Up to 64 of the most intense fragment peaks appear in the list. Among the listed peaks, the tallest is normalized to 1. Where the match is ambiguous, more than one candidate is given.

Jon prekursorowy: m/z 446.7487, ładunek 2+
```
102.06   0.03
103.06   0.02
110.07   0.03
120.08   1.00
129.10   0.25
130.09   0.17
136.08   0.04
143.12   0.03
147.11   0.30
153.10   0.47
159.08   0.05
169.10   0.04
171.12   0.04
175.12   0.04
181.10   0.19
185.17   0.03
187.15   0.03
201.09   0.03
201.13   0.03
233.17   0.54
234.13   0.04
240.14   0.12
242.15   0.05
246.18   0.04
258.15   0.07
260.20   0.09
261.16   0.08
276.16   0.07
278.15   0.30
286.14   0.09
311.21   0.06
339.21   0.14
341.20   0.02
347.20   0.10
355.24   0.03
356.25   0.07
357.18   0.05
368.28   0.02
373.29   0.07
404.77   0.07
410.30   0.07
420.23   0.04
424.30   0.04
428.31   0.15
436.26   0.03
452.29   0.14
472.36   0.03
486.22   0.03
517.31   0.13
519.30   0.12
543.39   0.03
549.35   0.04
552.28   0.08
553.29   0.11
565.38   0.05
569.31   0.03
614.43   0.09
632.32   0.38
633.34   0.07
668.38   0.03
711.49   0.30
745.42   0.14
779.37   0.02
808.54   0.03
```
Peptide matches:
  FLDGLAEK (confidence 99%)
Modified residues: none; Elemental formula: C41H65N9O13; Bonds covered: 6 of 7; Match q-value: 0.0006; Observed mass: 891.483 Da
Labelled peaks: 147.11 y1 +K | 276.16 y2 +E | 347.20 y3 +A | 517.31 y5 +GL | 745.42 y7 +LD | 261.16 b2 +FL | 129.10 y1-H2O | 130.09 y1-NH3 | 258.15 y2-H2O | 233.17 a2 | 143.12 int(GL-CO) | 171.12 int(GL) | 201.09 int(AE) | 242.15 int(GLA) | 286.14 int(LDG) | 357.18 int(DGLA) | 102.06 immonium E | 120.08 immonium F

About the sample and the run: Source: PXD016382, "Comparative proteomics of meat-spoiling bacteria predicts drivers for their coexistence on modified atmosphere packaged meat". Conditions of this sample: material: bacterial cells; medium: meat simulation medium; time: exponential growth phase. Digested with trypsin. The peptide ions were fragmented by HCD; the mass spectrometer was Q Exactive HF-X.